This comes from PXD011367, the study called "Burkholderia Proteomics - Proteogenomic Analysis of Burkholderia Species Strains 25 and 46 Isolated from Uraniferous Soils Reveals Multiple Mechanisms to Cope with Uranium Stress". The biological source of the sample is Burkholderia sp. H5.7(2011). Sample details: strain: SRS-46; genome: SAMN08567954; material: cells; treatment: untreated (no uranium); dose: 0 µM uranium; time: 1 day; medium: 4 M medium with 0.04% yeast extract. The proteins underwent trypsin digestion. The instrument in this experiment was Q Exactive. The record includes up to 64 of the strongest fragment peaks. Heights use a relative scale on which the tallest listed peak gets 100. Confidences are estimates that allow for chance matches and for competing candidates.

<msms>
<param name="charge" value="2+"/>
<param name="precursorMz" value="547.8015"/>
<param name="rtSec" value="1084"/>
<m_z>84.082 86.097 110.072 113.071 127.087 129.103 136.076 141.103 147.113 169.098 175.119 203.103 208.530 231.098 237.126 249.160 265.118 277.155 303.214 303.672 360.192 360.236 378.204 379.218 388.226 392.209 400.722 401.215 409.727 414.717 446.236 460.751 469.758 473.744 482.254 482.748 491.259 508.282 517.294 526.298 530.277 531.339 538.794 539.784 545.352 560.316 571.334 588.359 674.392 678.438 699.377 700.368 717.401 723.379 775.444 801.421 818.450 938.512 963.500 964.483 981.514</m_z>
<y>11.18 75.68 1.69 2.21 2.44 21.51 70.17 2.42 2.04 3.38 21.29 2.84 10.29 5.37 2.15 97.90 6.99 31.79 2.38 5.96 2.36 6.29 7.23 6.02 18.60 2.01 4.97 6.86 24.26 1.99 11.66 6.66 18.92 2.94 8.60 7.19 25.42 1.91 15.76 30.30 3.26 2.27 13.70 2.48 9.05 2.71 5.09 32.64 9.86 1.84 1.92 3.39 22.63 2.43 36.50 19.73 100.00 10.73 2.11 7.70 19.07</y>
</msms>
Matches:
* IYTEGK(+43.01)GKR (90%)
Modifications: carbamylation on K6; Elemental formula: C47H79N15O15; Monoisotopic mass: 1093.5880 Da; Mass error: +0.4 ppm; Matched intensity: 73%; Bonds covered: 8 of 8; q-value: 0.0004; Order not fixed by the main ion series: none
Ions assigned: 84.082: immonium K-NH3, 86.097: immonium L/I, 136.076: immonium Y, 175.119: y1+, 203.103: int. TE-CO, 231.098: int. TE, 237.126: int. YT-CO, 249.160: a2+, 265.118: int. YT, 277.155: b2+, 303.214: y2+, 360.192: b3-H2O+, 360.236: y3+, 378.204: b3+, 400.722: y7-H2O++, 401.215: y7-NH3++, 409.727: y7++, 460.751: b8++, 482.254: y8-H2O++, 482.748: y8-NH3++, 491.259: y8++, 531.339: y4+, 538.794: p-H2O++, 571.334: y5-NH3+, 588.359: y5+, 717.401: y6+, 801.421: y7-NH3+, 818.450: y7+, 963.500: y8-H2O+, 964.483: y8-NH3+, 981.514: y8+